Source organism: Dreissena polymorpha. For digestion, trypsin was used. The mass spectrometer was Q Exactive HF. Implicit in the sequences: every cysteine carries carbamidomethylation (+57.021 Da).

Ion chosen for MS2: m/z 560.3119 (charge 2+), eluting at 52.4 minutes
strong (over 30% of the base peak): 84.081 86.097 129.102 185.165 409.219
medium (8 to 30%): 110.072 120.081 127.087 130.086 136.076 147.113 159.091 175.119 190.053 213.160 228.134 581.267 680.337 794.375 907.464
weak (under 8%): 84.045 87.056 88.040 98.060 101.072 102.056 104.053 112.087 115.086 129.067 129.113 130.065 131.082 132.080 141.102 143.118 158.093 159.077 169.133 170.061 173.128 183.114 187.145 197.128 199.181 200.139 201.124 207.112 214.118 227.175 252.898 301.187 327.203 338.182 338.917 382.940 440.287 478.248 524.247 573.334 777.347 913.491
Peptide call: VILNVGN(+0.98)AYR (almost certain, 99%)
Modified residues: deamidation on N7
Backbone bonds with an ion: 8 of 9
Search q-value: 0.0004
Taxon: Dreissena polymorpha
Observed mass: 1118.609 Da
What each peak is: imm L/I at 86.097 | a2 at 185.165 | y3 at 409.219 | y8 at 907.464 | b2 at 213.160 | y5 at 581.267 | y7 at 794.375 | y1 at 175.119 | imm Y at 136.076 | y6 at 680.337 | internal-LN at 228.134 | y4 at 524.247 | internal-IL-CO at 199.181 | imm N at 87.056 | internal-LN-CO at 200.139 | y1-NH3 at 158.093 | imm R at 129.113 | internal-NV at 214.118 | b4 at 440.287 | internal-LNV at 327.203 | y2 at 338.182 | y7-NH3 at 777.347 | imm R-NH3 at 112.087 | internal-IL at 227.175